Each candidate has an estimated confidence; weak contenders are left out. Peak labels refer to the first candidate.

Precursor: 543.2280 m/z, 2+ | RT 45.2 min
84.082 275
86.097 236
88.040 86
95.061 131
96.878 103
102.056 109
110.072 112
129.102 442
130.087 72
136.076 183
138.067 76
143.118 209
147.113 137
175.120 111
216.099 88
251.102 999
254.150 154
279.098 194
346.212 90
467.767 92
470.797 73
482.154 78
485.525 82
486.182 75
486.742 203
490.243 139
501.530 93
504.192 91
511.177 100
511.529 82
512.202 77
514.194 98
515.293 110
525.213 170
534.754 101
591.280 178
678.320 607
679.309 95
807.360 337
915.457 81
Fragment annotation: y1 +R (175.120), y4 +NSN (490.243), y5 +T (591.280), y6 +S (678.320), y7 +E (807.360), b2 +DY (279.098), a1 (88.040), a2 (251.102), internal TN (216.099), E immonium (102.056), Y immonium (136.076)
Peptide: DYESTNSNR
Assignment confidence: 0.99
Not ruled out: none
Molecular formula: C42H64N14O20; Precursor mass error: -0.6 ppm; Intensity explained: 45%; Bond coverage: 5 of 8; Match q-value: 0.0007; Species: Saccharomyces cerevisiae; Residues whose order the peaks leave open: D1-Y2, N6-N8

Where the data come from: The sample analysed here came from Saccharomyces cerevisiae. Experimental condition: treatment: anti-FLAG pull-down (bait Xrn1-FLAG); extract: SDS-PAGE in-gel tryptic digest. Digestion: trypsin. Instrument: Q Exactive; fragmentation: HCD.